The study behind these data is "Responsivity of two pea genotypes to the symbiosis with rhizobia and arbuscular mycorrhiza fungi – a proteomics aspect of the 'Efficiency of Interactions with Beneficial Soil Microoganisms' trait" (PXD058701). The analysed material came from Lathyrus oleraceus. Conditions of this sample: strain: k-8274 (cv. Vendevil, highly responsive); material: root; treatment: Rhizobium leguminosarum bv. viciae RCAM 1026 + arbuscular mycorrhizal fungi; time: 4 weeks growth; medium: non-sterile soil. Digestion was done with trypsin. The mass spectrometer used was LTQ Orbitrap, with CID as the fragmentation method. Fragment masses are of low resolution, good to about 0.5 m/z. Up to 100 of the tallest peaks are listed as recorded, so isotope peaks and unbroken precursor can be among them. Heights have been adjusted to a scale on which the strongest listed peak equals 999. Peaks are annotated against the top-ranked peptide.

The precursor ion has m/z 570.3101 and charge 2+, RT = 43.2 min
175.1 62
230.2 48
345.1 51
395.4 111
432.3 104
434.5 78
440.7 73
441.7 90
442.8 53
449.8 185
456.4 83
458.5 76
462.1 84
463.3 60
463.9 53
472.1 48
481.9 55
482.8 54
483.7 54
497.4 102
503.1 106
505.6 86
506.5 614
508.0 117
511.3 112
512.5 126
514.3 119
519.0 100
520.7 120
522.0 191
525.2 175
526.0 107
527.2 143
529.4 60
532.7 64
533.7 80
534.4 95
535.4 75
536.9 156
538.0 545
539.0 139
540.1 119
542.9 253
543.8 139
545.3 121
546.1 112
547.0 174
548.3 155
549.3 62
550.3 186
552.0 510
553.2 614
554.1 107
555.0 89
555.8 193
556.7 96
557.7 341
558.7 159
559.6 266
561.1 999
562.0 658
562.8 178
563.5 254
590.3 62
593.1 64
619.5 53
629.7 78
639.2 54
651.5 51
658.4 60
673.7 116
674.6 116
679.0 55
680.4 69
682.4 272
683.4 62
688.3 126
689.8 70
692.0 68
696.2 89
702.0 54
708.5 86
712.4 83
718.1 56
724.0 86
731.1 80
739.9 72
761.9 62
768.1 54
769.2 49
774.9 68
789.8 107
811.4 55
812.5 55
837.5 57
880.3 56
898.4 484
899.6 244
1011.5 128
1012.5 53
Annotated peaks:
ion	m/z
y1	175.1
y3	432.3
y5	682.4
y6	811.4
y7	898.4
y7++	449.8
y8	1011.5
y8++	506.5
b4	458.5
b6	708.5
y7-H2O	880.3
a6	680.4
p-H2O++	561.1
y5 M+1	683.4
y7 M+1	899.6
y8 M+1	1012.5
Suggested sequence: KISEIHQER (probable, 90%)
Mods: none
Molecular formula: C48H82N16O16
Calculated mass: 1138.6095 Da
Explained intensity: 25%
Bond coverage: 6 of 8
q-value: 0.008
From protein: NADP-dependent oxidoreductase domain-containing protein (KIW84_053045, A0A9D4WP95)
Location: 290-298
Species: Pisum sativum
Order taken from the database: I5-H6, Q7-E8